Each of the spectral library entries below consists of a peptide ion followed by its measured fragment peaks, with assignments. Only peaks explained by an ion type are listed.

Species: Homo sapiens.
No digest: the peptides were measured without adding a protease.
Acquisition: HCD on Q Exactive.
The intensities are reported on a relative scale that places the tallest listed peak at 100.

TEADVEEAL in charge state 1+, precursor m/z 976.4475
peak(72.082, 40) <immonium V>
peak(86.097, 65) <immonium L/I>
peak(231.097, 96) <b2>
peak(302.135, 58) <b3>
peak(399.149, 29) <b4-H2O>
peak(417.161, 100) <b4>
peak(488.239, 31) <a5>
peak(498.221, 56) <b5-H2O>
peak(516.225, 47) <b5>
peak(627.266, 39) <b6-H2O>
peak(645.274, 46) <b6>
peak(774.316, 39) <b7>
peak(827.331, 28) <b8-H2O>
Assignment confidence: confident

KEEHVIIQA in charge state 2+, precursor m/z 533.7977
peak(84.045, 19) <immonium E-H2O>
peak(84.081, 17) <immonium K-NH3>
peak(86.097, 100) <immonium L/I>
peak(90.055, 8) <y1>
peak(101.071, 32) <immonium Q>
peak(102.055, 5) <immonium E>
peak(110.072, 16) <immonium H>
peak(199.180, 5) <int. II-CO>
peak(200.103, 48) <y2-H2O>
peak(201.087, 51) <y2-NH3>
peak(218.113, 43) <y2>
peak(227.175, 5) <int. II>
peak(240.135, 5) <b2-H2O>
peak(242.150, 25) <int. IQ>
peak(267.109, 11) <int. EH>
peak(312.161, 14) <b5²⁺>
peak(314.171, 8) <y3-NH3>
peak(331.197, 12) <y3>
peak(348.165, 5) <int. EHV-H2O>
peak(366.178, 8) <int. EHV>
peak(368.703, 34) <b6²⁺>
peak(425.246, 26) <b7²⁺>
peak(479.261, 4) <int. EHVI>
peak(480.762, 9) <b8-NH3²⁺>
peak(489.274, 23) <b8²⁺>
peak(524.242, 15) <b4>
peak(595.320, 7) <a5>
peak(606.288, 4) <b5-NH3>
peak(623.315, 43) <b5>
peak(708.405, 13) <a6>
peak(719.375, 6) <b6-NH3>
peak(736.398, 71) <b6>
peak(821.485, 10) <a7>
peak(849.482, 56) <b7>
Assignment confidence: confident